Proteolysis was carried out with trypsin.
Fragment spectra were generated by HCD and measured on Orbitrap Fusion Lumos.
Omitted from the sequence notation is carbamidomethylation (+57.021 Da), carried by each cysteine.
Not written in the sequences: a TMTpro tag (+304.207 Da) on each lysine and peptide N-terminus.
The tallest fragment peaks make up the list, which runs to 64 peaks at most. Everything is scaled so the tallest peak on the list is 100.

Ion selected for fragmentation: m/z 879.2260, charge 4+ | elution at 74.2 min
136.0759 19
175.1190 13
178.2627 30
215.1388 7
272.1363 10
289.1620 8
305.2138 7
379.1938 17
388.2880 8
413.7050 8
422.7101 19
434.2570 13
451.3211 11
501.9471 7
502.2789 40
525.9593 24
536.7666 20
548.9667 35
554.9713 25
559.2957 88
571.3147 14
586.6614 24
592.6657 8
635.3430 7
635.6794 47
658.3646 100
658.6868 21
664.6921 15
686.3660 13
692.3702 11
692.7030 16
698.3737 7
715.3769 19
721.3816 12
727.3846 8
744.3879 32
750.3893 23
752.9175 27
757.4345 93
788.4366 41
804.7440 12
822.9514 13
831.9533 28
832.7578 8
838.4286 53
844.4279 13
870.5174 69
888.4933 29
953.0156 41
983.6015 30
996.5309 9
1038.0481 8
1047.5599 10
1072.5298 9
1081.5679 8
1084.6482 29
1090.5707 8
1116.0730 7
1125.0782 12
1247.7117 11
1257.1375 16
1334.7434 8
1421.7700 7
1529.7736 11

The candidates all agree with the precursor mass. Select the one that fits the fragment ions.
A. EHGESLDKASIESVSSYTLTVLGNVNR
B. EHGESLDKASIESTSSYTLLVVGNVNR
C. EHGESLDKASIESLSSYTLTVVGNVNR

B

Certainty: 99%
Interpreted peaks: 136.0759: immonium Y, 175.1190: y1, 215.1388: internal-TL, 272.1363: y2-NH3, 289.1620: y2, 305.2138: whole tag, 379.1938: b4^2, 413.7050: b5-H2O^2, 422.7101: b5^2, 434.2570: b1, 502.2789: y4, 525.9593: b9^3, 536.7666: b7^2, 554.9713: b10^3, 559.2957: y5, 571.3147: b2, 592.6657: b11^3, 635.6794: b12^3, 658.3646: y6, 664.6921: b13^3, 698.3737: b14^3, 727.3846: b15^3, 752.9175: b8^2, 757.4345: y7, 788.4366: b9^2, 822.9514: b10-H2O^2, 831.9533: b10^2, 870.5174: y8, 888.4933: b11^2, 953.0156: b12^2, 983.6015: y9, 996.5309: b13^2, 1038.0481: b14-H2O^2, 1072.5298: b7, 1081.5679: b15-H2O^2, 1084.6482: y10, 1090.5707: b15^2, 1125.0782: b16-H2O^2, 1247.7117: y11, 1257.1375: b18-H2O^2, 1334.7434: y12, 1421.7700: y13